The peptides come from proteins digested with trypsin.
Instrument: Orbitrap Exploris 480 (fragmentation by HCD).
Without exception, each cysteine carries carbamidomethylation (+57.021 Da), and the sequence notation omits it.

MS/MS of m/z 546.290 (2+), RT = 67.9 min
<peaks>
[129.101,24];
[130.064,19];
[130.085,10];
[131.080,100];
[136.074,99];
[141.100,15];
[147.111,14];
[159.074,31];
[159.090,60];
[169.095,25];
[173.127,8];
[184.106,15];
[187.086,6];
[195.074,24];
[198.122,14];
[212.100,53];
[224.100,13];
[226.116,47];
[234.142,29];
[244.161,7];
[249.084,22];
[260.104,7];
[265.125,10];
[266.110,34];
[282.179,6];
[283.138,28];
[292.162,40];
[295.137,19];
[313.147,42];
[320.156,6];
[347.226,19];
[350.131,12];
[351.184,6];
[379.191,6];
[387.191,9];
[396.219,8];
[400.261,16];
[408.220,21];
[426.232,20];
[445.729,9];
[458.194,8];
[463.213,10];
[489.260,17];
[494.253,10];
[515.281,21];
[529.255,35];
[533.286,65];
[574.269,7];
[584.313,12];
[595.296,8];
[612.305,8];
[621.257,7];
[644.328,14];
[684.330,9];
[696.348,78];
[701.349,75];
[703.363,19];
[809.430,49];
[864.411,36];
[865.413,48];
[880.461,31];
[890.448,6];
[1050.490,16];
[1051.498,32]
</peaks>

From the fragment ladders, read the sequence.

Given a precursor m/z of 546.290 and a charge of 2+, the neutral mass equals 1090.565 Da.

For the y series, read from the C-terminus and start from water plus a proton (19.018):
y1 147.111: +128.093 = K
y2 234.142: +87.031 = S
y3 347.226: +113.084 = L/I
y 533.286: +186.060 = a gap, perhaps W, or A + D, or E + G
y 696.348: +163.062 = Y
y 809.430: +113.082 = L/I
y 880.461: +71.031 = A
Spacing between the final y ion and MH+: 211.11 = a gap, perhaps N + P

b series, read from the N-terminus, beginning at a proton (1.007):
b2 212.100: +211.093 = a gap, perhaps N + P
b3 283.138: +71.038 = A
b4 396.219: +113.081 = L/I

These steps get as far as {211.093}ALY{186.060}LSK, leaving the gaps open. Leu and Ile weigh the same, so both are written L.

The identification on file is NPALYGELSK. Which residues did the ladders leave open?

NP accounts for the 211.093 gap (calc. 211.096).
GE accounts for the 186.060 gap (calc. 186.064).
Its calculated mass is 1090.566 Da, and the precursor gives 1090.565.

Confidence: almost certain, 99%
Fragment annotation:
147.11 → y1 +K
234.14 → y2 +S
347.23 → y3 +L
533.29 → y5 +GE
696.35 → y6 +Y
809.43 → y7 +L
880.46 → y8 +A
489.26 → y9++ +P
212.10 → b2 +NP
283.14 → b3 +A
396.22 → b4 +L
129.10 → y1-H2O
130.09 → y1-NH3
515.28 → y5-H2O
195.07 → b2-NH3
265.13 → b3-H2O
266.11 → b3-NH3
379.19 → b4-NH3
184.11 → a2
282.18 → int PAL
350.13 → int YGE
463.21 → int LYGE
136.07 → imm(Y)
Likely co-fragmented peptide: SAPQSIWYGEDRPK, 3+, precursor 545.27. Ions: b2 159.07, y2 244.16, y3 400.26, y5 644.33, y6 701.35, y7 864.41, y8 1050.49